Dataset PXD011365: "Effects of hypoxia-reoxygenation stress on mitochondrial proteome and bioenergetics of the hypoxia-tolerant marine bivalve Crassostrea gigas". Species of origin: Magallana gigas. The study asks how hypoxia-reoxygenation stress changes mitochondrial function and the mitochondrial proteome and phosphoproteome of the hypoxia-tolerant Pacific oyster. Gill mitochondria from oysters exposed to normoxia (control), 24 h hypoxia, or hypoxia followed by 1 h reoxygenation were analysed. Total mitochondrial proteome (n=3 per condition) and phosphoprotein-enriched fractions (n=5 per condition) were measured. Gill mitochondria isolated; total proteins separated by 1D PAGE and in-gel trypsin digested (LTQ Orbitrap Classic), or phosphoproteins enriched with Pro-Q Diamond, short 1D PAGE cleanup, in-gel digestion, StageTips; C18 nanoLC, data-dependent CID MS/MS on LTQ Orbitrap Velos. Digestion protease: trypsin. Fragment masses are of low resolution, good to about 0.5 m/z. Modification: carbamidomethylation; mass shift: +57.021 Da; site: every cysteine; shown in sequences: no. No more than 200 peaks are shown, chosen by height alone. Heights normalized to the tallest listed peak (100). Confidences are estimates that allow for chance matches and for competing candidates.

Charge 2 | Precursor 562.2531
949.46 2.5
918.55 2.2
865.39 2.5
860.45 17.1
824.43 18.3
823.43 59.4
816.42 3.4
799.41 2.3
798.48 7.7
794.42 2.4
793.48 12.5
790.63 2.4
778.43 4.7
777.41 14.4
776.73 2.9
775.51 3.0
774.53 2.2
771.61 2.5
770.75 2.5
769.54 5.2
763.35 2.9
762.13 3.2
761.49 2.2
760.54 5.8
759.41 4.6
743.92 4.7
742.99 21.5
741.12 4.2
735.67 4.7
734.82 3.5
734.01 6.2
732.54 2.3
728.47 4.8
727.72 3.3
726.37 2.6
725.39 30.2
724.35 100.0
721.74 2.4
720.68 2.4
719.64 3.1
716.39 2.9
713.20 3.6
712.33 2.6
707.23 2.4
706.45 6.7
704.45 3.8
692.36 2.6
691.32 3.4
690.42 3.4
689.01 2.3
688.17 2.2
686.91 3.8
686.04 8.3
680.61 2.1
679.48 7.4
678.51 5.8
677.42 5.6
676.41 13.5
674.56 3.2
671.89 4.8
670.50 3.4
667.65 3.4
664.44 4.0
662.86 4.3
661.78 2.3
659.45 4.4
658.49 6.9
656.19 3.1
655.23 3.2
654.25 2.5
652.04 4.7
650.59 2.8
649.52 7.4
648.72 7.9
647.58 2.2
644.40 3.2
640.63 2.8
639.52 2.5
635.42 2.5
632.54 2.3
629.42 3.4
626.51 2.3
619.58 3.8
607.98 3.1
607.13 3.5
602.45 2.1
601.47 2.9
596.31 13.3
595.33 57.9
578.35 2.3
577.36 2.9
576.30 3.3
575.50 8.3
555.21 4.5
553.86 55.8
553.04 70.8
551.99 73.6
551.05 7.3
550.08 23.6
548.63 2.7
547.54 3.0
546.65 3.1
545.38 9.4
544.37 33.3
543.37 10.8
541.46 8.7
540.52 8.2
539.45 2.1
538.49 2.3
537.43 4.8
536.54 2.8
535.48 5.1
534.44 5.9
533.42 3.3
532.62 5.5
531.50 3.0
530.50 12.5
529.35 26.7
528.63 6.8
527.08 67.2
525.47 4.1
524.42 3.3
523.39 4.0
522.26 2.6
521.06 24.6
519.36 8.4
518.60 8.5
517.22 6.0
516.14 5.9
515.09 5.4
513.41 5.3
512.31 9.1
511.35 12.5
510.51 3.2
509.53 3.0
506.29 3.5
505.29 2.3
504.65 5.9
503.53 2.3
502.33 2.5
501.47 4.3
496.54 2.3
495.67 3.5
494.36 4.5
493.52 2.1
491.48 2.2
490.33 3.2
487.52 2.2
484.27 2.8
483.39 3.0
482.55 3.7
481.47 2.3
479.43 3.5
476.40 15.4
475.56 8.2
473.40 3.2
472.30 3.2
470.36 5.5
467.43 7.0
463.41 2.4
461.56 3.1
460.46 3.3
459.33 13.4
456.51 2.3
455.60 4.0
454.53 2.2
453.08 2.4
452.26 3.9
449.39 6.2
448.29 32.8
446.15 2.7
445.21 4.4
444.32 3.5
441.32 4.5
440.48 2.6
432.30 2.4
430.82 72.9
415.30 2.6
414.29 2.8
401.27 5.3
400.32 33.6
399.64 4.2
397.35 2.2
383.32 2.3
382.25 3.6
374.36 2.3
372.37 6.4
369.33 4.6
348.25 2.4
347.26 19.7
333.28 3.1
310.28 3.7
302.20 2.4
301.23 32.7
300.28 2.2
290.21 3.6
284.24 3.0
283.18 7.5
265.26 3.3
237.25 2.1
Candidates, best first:
  DGQVEFTGDR (prob. 99%)
Modified residues: none
Calculated mass: 1122.4942 Da
Precursor mass error: -2.2 ppm
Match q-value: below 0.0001
Residues the ladder does not order: D1-G2
Fragment assignments: 724.35 (y6); 823.43 (y7); 595.33 (y5); 400.32 (b4); 448.29 (y4); 301.23 (b3); 725.39 (y6 M+1); 529.35 (b5); 347.26 (y3); 824.43 (y7 M+1); 476.40 (y8²⁺); 777.41 (b7); 676.41 (b6); 596.31 (y5 M+1); 530.50 (b5 M+1); 511.35 (b5-H2O); 283.18 (b3-H2O); 449.39 (y4 M+1); 677.42 (b6 M+1); 401.27 (b4 M+1); 778.43 (b7 M+1); 290.21 (y2); 382.25 (b4-H2O); 949.46 (b9)